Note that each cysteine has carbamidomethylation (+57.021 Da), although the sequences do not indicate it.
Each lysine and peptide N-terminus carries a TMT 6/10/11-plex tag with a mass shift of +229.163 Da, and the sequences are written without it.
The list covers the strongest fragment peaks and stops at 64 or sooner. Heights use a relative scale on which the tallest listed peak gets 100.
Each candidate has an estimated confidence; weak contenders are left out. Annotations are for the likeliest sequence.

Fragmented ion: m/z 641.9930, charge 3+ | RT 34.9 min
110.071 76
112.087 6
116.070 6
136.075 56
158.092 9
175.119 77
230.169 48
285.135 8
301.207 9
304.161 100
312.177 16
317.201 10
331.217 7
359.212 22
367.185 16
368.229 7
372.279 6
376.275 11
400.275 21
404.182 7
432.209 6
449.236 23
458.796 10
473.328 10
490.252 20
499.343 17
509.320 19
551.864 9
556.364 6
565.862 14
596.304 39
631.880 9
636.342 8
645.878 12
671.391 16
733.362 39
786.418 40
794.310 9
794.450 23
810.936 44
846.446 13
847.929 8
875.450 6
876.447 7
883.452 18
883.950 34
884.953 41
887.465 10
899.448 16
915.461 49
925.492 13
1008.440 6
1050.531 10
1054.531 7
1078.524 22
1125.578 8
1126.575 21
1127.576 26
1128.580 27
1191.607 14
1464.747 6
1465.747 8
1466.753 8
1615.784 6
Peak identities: 175.119 -> y(1), 312.177 -> y(2), 449.236 -> y(3), 596.304 -> y(4), 733.362 -> y(5), 367.185 -> y(5)^2, 846.446 -> y(6), 301.207 -> b(1), 400.275 -> b(2), 499.343 -> b(3), 556.364 -> b(4), 671.391 -> b(5), 786.418 -> b(6), 915.461 -> b(7), 1078.524 -> b(8), 1191.607 -> b(9), 158.092 -> y(1)-NH3, 432.209 -> y(3)-NH3, 372.279 -> a(2), 887.465 -> a(7), 1050.531 -> a(8), 285.135 -> internal HF, 110.071 -> immonium H, 112.087 -> immonium R-NH3, 136.075 -> immonium Y, 230.169 -> tag ion
ID: AVVGDDEYLHFHHR (almost certain, 99%)
Modified residues: only the fixed ones
Formula: C84[13C]4H127N24[15N]O24
Calculated monoisotopic mass: 1922.9590 Da
Precursor error: -1.0 ppm
Intensity explained: 51%
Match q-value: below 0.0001
From protein: Galectin-7 (Lgals7, O54974)
Residues: 100-113
Species: Mus musculus
Precursor neutral mass: 1922.957 Da
Order taken from the database: none

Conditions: Species: Mus musculus. Sample details: strain: C57BL/6N; sex: male and female mixed in TMT set. Protein digestion was performed with trypsin. Setup: Orbitrap Exploris 240, HCD.